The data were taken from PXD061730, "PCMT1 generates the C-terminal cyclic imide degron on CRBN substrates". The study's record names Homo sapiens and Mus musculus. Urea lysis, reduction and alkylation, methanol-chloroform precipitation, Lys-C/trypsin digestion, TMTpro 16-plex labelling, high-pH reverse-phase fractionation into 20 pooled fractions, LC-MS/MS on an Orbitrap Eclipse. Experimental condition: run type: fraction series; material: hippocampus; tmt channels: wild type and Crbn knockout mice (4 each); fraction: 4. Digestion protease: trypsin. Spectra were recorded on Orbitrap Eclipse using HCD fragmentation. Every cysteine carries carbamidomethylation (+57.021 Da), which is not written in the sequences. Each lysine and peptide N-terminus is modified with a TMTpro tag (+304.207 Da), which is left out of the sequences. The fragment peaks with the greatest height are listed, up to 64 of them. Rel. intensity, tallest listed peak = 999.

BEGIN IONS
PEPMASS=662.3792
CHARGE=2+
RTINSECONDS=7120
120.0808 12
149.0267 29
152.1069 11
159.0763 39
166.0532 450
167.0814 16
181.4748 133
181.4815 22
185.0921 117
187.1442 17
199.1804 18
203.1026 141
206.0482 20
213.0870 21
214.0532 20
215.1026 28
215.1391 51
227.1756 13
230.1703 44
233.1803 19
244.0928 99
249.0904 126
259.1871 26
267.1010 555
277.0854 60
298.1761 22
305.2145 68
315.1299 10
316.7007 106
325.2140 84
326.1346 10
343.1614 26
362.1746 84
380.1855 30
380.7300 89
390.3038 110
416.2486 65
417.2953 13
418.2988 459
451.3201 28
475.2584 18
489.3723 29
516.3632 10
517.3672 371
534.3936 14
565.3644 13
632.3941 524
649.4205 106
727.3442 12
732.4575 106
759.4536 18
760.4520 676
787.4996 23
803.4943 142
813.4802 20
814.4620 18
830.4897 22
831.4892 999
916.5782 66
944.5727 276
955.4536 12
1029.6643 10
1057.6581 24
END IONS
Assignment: LVDQALLTM[Oxidation] (99%)
Chemical formula: C52[13C]7H103N11[15N]2O18S
Calculated monoisotopic mass: 1322.7440 Da
Explained intensity: 82%
Cleavages seen: 8 of 8
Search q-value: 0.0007
Termini: one end was not made by the enzyme
Order not fixed by the main ion series: none
Identified fragments: 166.0532 is y1; 187.1442 is LT-CO internal; 199.1804 is LL-CO internal; 203.1026 is y2-CH4SO; 215.1026 is VD internal; 215.1391 is LT internal; 227.1756 is LL internal; 244.0928 is DQ internal; 249.0904 is y2-H2O; 267.1010 is y2; 305.2145 is tag ion; 315.1299 is DQA internal; 343.1614 is VDQ internal; 362.1746 is y3-H2O; 380.1855 is y3; 390.3038 is a1; 418.2988 is b1; 475.2584 is y4-H2O; 489.3723 is a2; 517.3672 is b2; 632.3941 is b3; 732.4575 is a4; 760.4520 is b4; 803.4943 is a5; 813.4802 is b5-H2O; 814.4620 is b5-NH3; 831.4892 is b5; 916.5782 is a6; 944.5727 is b6; 1029.6643 is a7; 1057.6581 is b7